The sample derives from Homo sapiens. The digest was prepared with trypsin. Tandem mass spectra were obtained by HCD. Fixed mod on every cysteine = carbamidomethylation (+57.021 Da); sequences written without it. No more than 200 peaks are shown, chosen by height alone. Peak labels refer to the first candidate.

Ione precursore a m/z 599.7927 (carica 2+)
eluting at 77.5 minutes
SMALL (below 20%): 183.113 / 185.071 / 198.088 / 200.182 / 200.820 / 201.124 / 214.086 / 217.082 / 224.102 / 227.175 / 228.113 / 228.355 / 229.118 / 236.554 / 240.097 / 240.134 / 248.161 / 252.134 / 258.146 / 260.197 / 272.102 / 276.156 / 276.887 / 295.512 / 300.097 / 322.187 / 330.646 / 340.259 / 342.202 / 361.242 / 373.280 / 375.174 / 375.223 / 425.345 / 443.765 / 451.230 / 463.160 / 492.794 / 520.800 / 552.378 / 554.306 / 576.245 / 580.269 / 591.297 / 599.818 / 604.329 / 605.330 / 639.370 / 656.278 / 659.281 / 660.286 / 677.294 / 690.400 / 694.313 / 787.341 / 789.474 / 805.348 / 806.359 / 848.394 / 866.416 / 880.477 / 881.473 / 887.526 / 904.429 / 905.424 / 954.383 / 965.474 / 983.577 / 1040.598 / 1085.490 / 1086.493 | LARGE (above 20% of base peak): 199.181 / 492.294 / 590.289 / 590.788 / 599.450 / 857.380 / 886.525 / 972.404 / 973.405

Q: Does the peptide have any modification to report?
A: No, none to report.

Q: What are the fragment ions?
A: 322.19 is y2 +FR, 451.23 is y3 +E, 580.27 is y4 +E, 694.31 is y5 +N, 857.38 is y6 +Y, 972.40 is y7 +D, 1085.49 is y8 +I, 227.18 is b2 +II, 342.20 is b3 +D, 677.29 is y5-NH3, 199.18 is a2, 200.18 is a2 13C, 973.41 is y7 13C, 1086.49 is y8 13C

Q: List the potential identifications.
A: IIDYNEEFR (prob. 99%)

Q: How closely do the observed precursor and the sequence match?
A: Calculated m/z: 599.7906; error: +3.5 ppm.